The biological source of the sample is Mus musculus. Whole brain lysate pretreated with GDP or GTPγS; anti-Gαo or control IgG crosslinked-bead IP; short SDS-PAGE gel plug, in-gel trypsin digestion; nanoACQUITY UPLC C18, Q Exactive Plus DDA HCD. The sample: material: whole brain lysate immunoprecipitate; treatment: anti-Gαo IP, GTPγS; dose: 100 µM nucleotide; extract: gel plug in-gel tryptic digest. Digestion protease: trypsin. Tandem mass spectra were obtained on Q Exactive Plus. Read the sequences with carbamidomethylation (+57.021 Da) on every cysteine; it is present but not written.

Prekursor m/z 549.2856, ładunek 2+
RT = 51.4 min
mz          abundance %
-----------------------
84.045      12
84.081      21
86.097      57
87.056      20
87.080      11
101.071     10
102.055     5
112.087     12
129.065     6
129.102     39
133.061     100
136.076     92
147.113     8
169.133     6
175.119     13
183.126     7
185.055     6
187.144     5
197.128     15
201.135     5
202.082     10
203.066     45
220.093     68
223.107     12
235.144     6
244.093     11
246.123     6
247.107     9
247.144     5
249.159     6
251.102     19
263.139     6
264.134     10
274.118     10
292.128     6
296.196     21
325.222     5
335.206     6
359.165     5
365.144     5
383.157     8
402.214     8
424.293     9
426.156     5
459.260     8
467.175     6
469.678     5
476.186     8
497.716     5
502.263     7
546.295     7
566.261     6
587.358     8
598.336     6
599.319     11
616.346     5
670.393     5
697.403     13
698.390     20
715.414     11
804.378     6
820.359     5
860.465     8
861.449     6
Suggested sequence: QYKPVVYSN
Est. probability: 99%
Chemical formula: C51H76N12O15 | Share of listed intensity explained: 68% | Cleavages seen: 5 of 8 | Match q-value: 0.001 | From protein: Guanine nucleotide-binding protein G(o) subunit alpha (Gnao1, P18872) | Protein positions: 68-76 | Species: Mus musculus | Peptide ends: one end was not made by the enzyme
Fragment annotation:
ion	m/z
y1	133.06
imm(Y)	136.08
y2	220.09
y2-NH3	203.07
imm(K-NH3)	84.08
PVV internal	296.20
imm(N)	87.06
b6-NH3	698.39
YS internal	251.10
PV internal	197.13
b6-H2O	697.40
imm(Q-NH3)	84.05
YS-CO internal	223.11
b5-NH3	599.32
b6	715.41
b2-H2O	274.12
a1	101.07
y2-H2O	202.08
a2	264.13
KPVV internal	424.29
y3	383.16
PVVY internal	459.26
b7-H2O	860.47
b3-H2O	402.21
PVVYS internal	546.30
b2	292.13
b7-NH3	861.45
VY-CO internal	235.14
PV-CO internal	169.13
VY internal	263.14
b5-H2O	598.34
y3-H2O	365.14
b5	616.35
KPV internal	325.22